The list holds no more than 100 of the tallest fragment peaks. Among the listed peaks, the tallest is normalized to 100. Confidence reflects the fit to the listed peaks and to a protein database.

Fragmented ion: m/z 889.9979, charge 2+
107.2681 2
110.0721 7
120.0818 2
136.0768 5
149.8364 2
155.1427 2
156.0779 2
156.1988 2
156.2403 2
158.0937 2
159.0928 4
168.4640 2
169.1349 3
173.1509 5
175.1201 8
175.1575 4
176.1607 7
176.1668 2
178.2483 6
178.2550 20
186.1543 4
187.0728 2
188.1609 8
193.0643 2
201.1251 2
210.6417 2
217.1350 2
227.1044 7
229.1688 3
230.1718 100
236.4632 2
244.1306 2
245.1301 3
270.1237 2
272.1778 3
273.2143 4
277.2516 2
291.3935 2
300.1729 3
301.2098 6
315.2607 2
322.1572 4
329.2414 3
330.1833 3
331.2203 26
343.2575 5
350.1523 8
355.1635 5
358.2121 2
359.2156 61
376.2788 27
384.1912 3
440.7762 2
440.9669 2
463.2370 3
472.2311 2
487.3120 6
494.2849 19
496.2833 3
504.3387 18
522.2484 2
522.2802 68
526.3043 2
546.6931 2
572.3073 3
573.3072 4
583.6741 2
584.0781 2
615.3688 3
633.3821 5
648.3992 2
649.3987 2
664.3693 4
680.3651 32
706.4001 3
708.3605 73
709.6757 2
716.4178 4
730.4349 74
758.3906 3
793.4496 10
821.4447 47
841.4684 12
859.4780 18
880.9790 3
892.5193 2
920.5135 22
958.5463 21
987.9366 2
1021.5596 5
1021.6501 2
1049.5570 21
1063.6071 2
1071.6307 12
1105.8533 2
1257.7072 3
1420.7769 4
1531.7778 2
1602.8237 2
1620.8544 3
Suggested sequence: [TMT6plex]-EYWIVEPEQK[TMT6plex]
Confidence: very strong, 99%
Molecular formula: C78[13C]8H129N15[15N]2O23
Monoisotopic mass: 1777.9656 Da
Intensity explained: 78%
Bonds covered: 9 of 9
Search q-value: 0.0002
Stretches of unproven order: none
Ion assignments: 136.08 is imm Y; 159.09 is imm W; 227.10 is internal EP; 230.17 is intact tag; 272.18 is internal WI-CO; 300.17 is internal WI; 322.16 is internal YW-CO; 331.22 is a1; 350.15 is internal YW; 355.16 is internal PEQ; 359.22 is b1; 376.28 is y1; 463.24 is internal YWI; 487.31 is y2-NH3; 494.28 is a2; 504.34 is y2; 522.28 is b2; 615.37 is y3-H2O; 633.38 is y3; 680.37 is a3; 708.36 is b3; 730.43 is y4; 793.45 is a4; 821.44 is b4; 841.47 is y5-H2O; 859.48 is y5; 892.52 is a5; 920.51 is b5; 958.55 is y6; 1021.56 is a6; 1049.56 is b6; 1071.63 is y7; 1257.71 is y8; 1420.78 is y9

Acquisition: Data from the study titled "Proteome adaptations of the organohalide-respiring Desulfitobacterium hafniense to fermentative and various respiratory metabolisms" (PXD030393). The sample analysed here came from Desulfitobacterium hafniense DCB-2. Conditions of this sample: strain: DCB-2; material: cells; extract: OFF-Gel peptide fraction; fraction: 01. The proteins were cleaved with trypsin. Instrument and fragmentation method: Orbitrap Fusion Lumos, HCD.